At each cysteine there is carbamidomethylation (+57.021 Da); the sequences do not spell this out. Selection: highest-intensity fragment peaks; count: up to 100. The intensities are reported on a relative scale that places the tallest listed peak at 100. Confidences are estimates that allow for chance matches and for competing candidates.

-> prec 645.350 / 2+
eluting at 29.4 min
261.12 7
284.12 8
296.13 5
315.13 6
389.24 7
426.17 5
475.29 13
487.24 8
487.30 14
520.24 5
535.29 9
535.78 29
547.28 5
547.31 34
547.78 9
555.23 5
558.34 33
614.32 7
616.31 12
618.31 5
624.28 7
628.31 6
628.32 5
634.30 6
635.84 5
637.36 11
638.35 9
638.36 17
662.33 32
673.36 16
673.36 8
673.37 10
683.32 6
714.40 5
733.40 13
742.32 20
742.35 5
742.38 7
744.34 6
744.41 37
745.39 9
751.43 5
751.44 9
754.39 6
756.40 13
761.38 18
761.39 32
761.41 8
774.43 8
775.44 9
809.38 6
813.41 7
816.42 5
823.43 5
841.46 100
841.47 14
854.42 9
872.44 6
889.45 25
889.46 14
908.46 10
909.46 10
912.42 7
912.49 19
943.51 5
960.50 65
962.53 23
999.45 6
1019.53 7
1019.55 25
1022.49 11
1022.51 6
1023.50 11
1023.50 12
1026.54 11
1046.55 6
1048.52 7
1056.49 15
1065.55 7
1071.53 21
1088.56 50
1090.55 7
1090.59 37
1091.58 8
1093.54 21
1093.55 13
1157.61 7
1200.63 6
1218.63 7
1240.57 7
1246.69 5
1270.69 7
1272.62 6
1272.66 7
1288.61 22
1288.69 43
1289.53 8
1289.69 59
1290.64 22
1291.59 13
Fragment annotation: 475.29 (y(4)), 638.35 (y(5)), 751.44 (y(6)), 962.53 (y(8)), 1019.55 (y(9)), 1090.59 (y(10)), 1200.63 (y(11)-H2O), 1289.69 (parent)
Leading candidate: AQAGPNLYTQVK
Certainty: 0.90
Molecular formula: C57H92N16O18 | Calculated mass: 1288.6776 Da | Share of listed intensity explained: 13% | Bond coverage: 6 of 11 | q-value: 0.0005 | Measured neutral mass: 1288.685 Da | Order not fixed by the main ion series: A1-Q2, P5-N6, T9-K12
Likely interfering peptide: VRYENVFNAPADAPSKR/3 at m/z 645.34, with 487.30 (y(4)), 558.34 (y(5)), 662.33 (b(5)), 673.36 (y(6)), 744.41 (y(7)), 761.39 (b(6)), 841.46 (y(8)), 908.46 (b(7)), 912.49 (y(9)), 1022.51 (b(8)), 1026.54 (y(10)), 1093.54 (b(9))

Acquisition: organism=Chryseobacterium nematophagum. The sample: material: culture supernatant (secreted proteins); time: overnight culture; extract: TCA precipitation. Protein digestion was performed with trypsin. The measurements were made on timsTOF HT.